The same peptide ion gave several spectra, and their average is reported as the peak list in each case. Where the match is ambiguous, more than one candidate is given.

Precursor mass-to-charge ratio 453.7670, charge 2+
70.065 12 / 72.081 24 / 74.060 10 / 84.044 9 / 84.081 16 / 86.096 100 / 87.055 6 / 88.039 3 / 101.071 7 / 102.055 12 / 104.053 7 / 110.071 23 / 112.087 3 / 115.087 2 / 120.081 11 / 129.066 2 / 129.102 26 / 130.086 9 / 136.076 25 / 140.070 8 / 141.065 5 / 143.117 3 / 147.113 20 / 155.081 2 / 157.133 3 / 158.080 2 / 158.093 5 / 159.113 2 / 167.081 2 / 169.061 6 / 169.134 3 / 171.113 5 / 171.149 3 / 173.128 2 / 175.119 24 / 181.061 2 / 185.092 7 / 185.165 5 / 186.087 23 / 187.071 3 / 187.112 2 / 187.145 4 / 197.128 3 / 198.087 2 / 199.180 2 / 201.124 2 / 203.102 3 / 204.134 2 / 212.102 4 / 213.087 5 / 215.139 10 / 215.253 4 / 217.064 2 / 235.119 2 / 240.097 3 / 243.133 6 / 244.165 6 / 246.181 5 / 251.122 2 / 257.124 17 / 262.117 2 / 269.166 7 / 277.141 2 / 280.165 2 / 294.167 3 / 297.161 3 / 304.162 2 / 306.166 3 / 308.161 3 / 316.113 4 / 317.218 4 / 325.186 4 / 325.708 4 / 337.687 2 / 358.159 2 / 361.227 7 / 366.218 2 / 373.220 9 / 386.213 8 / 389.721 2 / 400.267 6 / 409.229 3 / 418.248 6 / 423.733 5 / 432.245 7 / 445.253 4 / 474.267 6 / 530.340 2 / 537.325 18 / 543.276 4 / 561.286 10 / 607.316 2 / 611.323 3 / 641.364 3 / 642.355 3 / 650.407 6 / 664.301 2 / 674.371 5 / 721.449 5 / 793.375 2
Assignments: y1 (147.113), y2 (244.165), y3 (400.267), y4 (537.325), y4^2 (269.166), y5 (650.407), y5^2 (325.708), y6 (721.449), y6^2 (361.227), y7^2 (418.248), b2 (186.087), b3 (257.124), y1-18 (129.102), y1-17 (130.086), b2-17 (169.061), b3-17 (240.097), a2 (158.093), parent-17^2 (445.253), HR internal (294.167), imm P (70.065), imm K-17 (84.081), imm L/I (86.096), imm N (87.055), imm H (110.071), imm R-17 (112.087)
Match: ANALHRPK
ID confidence: near certain
Chemical formula: C39H67N15O10
Calculated monoisotopic mass: 905.5195 Da
Backbone bonds with an ion: 7 of 7
Protein match: Transcription termination factor Rho (rho, P0AG30)
Residues: 291-298
Order not shown by the fragments: none

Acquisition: In terms of species, the sample is from Escherichia coli. The peptide ions were fragmented by HCD.